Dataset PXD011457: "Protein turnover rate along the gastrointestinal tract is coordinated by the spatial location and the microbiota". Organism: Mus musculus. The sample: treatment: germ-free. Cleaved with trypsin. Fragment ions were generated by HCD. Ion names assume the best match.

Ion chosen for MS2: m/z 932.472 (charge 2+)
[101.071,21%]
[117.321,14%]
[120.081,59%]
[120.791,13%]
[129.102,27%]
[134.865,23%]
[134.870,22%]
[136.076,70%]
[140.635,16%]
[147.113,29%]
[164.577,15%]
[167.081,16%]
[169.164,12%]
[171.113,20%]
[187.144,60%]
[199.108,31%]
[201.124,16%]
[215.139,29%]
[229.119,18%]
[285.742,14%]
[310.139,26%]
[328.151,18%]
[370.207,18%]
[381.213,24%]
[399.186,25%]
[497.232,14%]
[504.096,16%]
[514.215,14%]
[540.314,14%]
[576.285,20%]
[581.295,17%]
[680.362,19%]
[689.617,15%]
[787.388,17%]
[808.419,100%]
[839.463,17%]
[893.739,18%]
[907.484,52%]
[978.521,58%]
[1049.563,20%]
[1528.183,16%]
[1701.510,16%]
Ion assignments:
120.081 immonium F
129.102 y1-H2O
147.113 y1
171.113 int(AV)
187.144 a2
199.108 int(PT)
201.124 int(VE-CO)
215.139 b2
229.119 int(VE)
310.139 int(PTE-H2O)
328.151 int(PTE)
381.213 y3
399.186 b4-H2O
581.295 y5
680.362 y6
808.419 y8
907.484 y9
978.521 y10
1049.563 y11
What it could be: {"ITSDPTEAAAVGAVEASFK": 0.99}
Mods: none
Monoisotopic mass: 1862.9262 Da
Intensity explained: 60%
Bonds covered: 9 of 18
Termini: one end was not made by the enzyme